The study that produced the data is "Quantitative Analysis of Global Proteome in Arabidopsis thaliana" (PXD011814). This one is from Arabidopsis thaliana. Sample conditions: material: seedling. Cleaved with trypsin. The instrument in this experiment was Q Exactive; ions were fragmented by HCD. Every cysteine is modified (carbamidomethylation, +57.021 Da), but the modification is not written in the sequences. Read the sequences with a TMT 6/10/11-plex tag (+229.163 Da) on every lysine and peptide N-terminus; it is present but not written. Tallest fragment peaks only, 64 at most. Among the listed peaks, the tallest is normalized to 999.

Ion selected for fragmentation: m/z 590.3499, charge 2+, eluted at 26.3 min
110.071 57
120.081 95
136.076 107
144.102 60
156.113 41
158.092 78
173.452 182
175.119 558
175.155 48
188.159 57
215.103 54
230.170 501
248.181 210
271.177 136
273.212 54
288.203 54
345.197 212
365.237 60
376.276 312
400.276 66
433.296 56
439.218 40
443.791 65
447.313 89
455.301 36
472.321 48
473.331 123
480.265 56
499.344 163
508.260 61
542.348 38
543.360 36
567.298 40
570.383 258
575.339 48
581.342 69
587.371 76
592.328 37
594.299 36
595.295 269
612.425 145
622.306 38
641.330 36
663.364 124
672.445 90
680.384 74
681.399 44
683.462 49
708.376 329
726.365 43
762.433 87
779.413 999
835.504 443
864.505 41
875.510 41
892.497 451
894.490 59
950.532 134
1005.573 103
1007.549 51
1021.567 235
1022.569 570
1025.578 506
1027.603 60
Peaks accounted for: 175.12 = y1, 288.20 = y2, 472.32 = y4, 672.45 = y6, 835.50 = y7, 345.20 = b1, 508.26 = b2, 595.30 = b3, 708.38 = b4, 779.41 = b5, 892.50 = b6, 1005.57 = b7, 158.09 = y1-NH3, 271.18 = y2-NH3, 455.30 = y4-NH3, 480.27 = a2, 567.30 = a3, 680.38 = a4, 864.51 = a6, 581.34 = precursor-H2O++, 136.08 = imm. Y, 230.17 = tag ion
Proposed peptide: DYSIAIIR, 0.99
Modified residues: only the fixed ones
Formula: C51[13C]4H91N12[15N]O15
Theoretical neutral mass: 1178.6862 Da
Error: -0.8 ppm
Matched intensity: 51%
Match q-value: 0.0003